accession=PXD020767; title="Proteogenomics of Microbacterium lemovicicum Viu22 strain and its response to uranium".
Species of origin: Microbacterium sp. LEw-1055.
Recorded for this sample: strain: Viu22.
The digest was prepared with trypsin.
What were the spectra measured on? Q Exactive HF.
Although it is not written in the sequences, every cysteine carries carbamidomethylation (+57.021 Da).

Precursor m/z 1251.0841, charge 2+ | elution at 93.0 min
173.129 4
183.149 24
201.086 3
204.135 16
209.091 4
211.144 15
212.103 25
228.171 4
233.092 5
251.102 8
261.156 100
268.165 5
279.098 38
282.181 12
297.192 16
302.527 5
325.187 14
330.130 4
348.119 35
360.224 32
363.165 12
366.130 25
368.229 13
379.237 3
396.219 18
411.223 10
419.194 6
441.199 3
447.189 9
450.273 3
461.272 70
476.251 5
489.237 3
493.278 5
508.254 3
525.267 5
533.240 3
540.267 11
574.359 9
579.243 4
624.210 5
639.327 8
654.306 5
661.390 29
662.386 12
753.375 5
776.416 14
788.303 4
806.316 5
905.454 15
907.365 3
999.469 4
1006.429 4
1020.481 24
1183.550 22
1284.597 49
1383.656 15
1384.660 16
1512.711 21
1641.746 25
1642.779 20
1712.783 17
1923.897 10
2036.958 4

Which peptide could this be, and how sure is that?
YDSVGGPLAEEVTYDEDSITVGGK, 99%

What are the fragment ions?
{"183.149": "int(PL-CO)", "201.086": "int(AE)", "204.135": "y2", "211.144": "int(PL)", "212.103": "int(GGP)", "251.102": "a2", "261.156": "y3", "268.165": "int(GPL)", "279.098": "b2", "282.181": "int(PLA)", "325.187": "int(GGPL)", "330.130": "int(AEE)", "348.119": "b3-H2O", "360.224": "y4", "366.130": "b3", "411.223": "int(PLAE)", "447.189": "b4-H2O", "461.272": "y5", "540.267": "int(PLAEE)", "574.359": "y6", "579.243": "b6", "661.390": "y7", "776.416": "y8", "905.454": "y9", "1020.481": "y10", "1183.550": "y11", "1284.597": "y12", "1383.656": "y13", "1384.660": "y13 13C", "1512.711": "y14", "1641.746": "y15", "1712.783": "y16", "2036.958": "y20"}

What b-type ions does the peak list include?
b2, b3 and b6.

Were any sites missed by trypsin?
No.

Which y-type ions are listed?
y2, y3, y4, y5, y6, y7, y8, y9, y10, y11, y12, y13, y14, y15, y16 and y20.

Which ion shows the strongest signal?
The ion y3 gives the peak at m/z 261.156; it corresponds to the last 3 residues (GGK), charge 1+.